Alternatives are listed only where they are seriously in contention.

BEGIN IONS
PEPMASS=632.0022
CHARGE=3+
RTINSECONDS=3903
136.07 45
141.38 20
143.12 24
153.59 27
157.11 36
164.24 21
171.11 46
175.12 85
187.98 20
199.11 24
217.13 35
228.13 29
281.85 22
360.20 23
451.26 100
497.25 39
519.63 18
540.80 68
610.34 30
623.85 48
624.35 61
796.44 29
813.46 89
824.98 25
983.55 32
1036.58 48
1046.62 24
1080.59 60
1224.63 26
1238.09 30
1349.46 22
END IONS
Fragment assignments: 175.12 (y1 +R); 360.20 (y3 +AN); 497.25 (y4 +H); 610.34 (y5 +I); 983.55 (y8 +PYL); 1080.59 (y9 +P); 540.80 (y9++); 1224.63 (y11 +GS); 228.13 (b2 +LN); 157.11 (y1-H2O); 624.35 (int(PYLIH)); 136.07 (imm Y)
Sequence: LNPTPFGSPPYLIHANR, probability 0.99
Precursor mass error: -2.6 ppm
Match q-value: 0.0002
Protein match: Protein nucleotidyltransferase YdiU (ydiU, A0A0K2GK34)
Location: 25-41
Protein's organism: Nitrospira moscoviensis
Precursor neutral mass: 1892.985 Da
Residues whose order the peaks leave open: L1-N2, P3-F6, G7-S8, P10-L12, A15-N16

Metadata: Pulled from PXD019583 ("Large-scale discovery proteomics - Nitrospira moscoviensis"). The biological material was derived from Nitrospira moscoviensis. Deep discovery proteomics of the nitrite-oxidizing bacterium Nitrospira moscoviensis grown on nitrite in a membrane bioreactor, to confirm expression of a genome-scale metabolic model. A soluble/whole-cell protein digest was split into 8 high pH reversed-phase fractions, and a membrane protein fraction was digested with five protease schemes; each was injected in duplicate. Proteolytic enzyme: trypsin. The spectra were recorded on Q Exactive.